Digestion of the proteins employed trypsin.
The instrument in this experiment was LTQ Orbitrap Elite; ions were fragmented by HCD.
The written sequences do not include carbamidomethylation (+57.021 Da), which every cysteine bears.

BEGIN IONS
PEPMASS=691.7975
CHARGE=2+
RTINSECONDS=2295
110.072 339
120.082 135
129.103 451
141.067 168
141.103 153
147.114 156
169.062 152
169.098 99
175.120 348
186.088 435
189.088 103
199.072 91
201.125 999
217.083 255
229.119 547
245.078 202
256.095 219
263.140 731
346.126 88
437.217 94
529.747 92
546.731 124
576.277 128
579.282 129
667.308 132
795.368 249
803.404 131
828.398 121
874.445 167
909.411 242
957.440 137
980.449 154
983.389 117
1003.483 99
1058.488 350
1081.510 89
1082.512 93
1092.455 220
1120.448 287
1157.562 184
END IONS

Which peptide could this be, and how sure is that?
GTDEANGATEFDR
Match probability: 0.99

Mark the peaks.
120.082 immonium F | 141.067 b(2)-H2O | 175.120 y(1) | 256.095 b(3)-H2O | 346.126 internal TDE | 437.217 y(3) | 546.731 y(10)-NH3(2+) | 667.308 y(5) | 795.368 y(7) | 909.411 y(8) | 980.449 y(9) | 1092.455 y(10)-NH3

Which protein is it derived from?
Large ribosomal subunit protein uL3 (RPL3, Q59LS1), residues 288 to 300.